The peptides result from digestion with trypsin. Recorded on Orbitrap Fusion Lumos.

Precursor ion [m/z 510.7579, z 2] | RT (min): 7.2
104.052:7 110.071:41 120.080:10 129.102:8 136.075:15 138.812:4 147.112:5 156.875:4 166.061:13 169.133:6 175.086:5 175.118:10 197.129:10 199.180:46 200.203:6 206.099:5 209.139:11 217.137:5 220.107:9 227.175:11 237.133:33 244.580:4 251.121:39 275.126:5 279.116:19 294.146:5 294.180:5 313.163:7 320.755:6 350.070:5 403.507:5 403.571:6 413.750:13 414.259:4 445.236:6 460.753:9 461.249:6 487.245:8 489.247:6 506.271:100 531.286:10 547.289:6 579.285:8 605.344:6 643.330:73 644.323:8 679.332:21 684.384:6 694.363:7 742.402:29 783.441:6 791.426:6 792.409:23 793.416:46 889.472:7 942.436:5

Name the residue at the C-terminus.
Arginine (R)

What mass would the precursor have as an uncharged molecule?
With 1.00728 as the proton mass, (m/z − 1.00728) × 2 = 1019.501 Da.

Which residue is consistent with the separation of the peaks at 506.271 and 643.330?
The spacing of 137.059 matches histidine (H), whose residue mass is 137.059.

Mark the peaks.
y4: 506.271
y5: 643.330
immonium H: 110.071
a2: 251.121
internal-VH: 237.133
y6: 742.402
b2: 279.116
internal-VH-CO: 209.139
immonium F: 120.080
y1: 175.118
y7: 889.472
immonium M: 104.052
y5-H2O++: 313.163
y7++: 445.236
y4-NH3: 489.247

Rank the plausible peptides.
MFVHPSFR
Probability correct: 0.98

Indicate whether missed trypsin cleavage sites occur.
None.

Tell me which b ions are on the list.
b2.

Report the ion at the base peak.
At m/z 506.271: y4, corresponding to the last 4 residues (PSFR), charge 1+.

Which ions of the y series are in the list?
y1, y4, y5, y6 and y7.